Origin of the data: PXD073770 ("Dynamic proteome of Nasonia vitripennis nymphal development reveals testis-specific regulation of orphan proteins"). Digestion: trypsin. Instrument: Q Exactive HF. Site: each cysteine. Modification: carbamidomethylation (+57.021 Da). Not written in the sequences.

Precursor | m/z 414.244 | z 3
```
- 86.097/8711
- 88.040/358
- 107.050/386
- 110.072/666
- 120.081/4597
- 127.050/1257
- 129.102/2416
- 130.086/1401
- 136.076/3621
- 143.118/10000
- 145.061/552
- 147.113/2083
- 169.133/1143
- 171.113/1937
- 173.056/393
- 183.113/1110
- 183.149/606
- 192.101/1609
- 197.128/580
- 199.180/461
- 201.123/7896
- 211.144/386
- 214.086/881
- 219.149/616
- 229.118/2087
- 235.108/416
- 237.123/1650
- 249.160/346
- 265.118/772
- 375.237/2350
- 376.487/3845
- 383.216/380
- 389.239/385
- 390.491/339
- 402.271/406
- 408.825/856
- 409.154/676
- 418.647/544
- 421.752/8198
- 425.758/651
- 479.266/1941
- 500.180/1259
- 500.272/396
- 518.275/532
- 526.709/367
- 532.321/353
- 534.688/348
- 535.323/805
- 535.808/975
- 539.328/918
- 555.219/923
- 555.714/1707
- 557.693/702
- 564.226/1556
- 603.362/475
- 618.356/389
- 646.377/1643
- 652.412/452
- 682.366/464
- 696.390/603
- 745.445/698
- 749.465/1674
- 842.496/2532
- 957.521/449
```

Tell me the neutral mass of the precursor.
Evaluating 3 × (m/z − 1.00728) gives 1239.710 Da.

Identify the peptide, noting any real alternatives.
{"GLIDPVKELEK": "99%"}

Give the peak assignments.
L/I immonium 86.097
D immonium 88.040
y1-H2O 129.102
y1-NH3 130.086
a2 143.118
y1 147.113
internal-PV-CO 169.133
b2 171.113
internal-PV 197.128
internal-ID-CO 201.123
internal-ID 229.118
y3 389.239
y7++ 421.752
y8++ 479.266
y4-H2O 500.272
y9++ 535.808
y5 646.377
internal-PVKELE 696.390
y6 745.445
y7 842.496
y8 957.521

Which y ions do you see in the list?
y1, y3, y5, y6, y7, y8 and y9.

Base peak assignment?
m/z 143.118 corresponds to a2, i.e. the first 2 residues (GL), charge 1+, minus CO.

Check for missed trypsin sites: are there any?
1 missed, following K7.

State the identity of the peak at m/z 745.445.
The ion y6 accounts for m/z 745.445: the last 6 residues (VKELEK), charge 1+.